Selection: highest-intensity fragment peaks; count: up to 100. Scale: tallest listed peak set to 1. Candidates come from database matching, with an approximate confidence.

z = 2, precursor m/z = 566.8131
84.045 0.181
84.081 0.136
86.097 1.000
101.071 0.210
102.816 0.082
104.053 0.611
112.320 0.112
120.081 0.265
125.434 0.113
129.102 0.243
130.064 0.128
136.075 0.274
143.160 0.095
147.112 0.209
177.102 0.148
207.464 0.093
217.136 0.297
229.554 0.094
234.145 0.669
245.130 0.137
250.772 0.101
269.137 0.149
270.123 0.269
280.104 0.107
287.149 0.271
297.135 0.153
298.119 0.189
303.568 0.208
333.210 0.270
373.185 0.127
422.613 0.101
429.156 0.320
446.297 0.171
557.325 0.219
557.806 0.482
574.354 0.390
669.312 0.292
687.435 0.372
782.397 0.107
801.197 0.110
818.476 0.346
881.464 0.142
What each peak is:
147.112: y1 +K
234.145: y2 +S
333.210: y3 +V
446.297: y4 +L
574.354: y5 +Q
687.435: y6 +L
818.476: y7 +M
129.102: y1-H2O
557.325: y5-NH3
297.135: b2-H2O
298.119: b2-NH3
429.156: b3-NH3
669.312: b5-H2O
782.397: b6-H2O
881.464: b7-H2O
101.071: a1
287.149: a2
557.806: precursor-H2O 2+
217.136: int. ML-CO
245.130: int. ML
84.045: immonium Q-NH3
84.081: immonium K-NH3
86.097: immonium L/I
104.053: immonium M
Sequences that fit:
1. QWMLQLVSK	99%
Formula: C52H85N13O13S; Precursor mass error: +0.5 ppm; Bond coverage: 7 of 8; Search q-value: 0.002

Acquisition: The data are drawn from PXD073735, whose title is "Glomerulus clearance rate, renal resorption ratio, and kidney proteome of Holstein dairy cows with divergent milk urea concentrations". The biological source of the sample is Bos taurus. Recorded for this sample: strain: German Holstein; material: kidney cortex and medulla; medium: total mixed ration, 15% crude protein. Digestion was done with trypsin. The instrument in this experiment was Q Exactive HF.